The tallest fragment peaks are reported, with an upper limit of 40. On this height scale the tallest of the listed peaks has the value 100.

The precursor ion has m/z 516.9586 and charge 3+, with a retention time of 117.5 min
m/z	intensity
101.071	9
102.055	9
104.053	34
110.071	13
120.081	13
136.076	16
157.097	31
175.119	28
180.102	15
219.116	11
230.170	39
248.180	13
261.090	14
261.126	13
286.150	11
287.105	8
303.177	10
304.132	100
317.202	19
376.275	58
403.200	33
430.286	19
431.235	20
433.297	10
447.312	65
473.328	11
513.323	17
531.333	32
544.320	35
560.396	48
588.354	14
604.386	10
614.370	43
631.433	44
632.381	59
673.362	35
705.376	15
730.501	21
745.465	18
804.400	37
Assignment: (+229.16)-SLTTIMELQQR [99%]
Modified residues: a TMT 6/10/11-plex tag on the N-terminus | Molecular formula: C63[13C]4H118N17[15N]O21S | Bond coverage: 10 of 10 | Source protein: Uveal autoantigen with coiled-coil domains and ankyrin repeats (Uaca, Q8CGB3) | Protein positions: 1291-1301 | Neutral mass: 1547.854 Da | Order taken from the database: none
Peaks accounted for: 632.381 (b(4)), 614.370 (b(4)-18), 230.170 (whole tag), 804.400 (y(6)), 544.320 (y(4)), 673.362 (y(5)), 104.053 (imm(M)), 531.333 (b(3)), 175.119 (y(1)), 431.235 (y(3)), 317.202 (b(1)), 430.286 (b(2)), 745.465 (b(5)), 513.323 (b(3)-18), 286.150 (y(2)-17), 604.386 (a(4)), 303.177 (y(2)), 101.071 (imm(Q)), 102.055 (imm(E))

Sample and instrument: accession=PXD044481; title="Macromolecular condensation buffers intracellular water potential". The specimen is from Mus musculus. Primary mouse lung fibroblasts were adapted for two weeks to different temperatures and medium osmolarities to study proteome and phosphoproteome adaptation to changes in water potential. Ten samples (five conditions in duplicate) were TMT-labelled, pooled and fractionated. The sample: material: primary lung fibroblasts; tmt channels: control, hypoosmotic, hyperosmotic, low temperature, high temperature (duplicates) mixed in one run. The digestion used trypsin. The mass spectrometer used was Q Exactive, with HCD as the fragmentation method.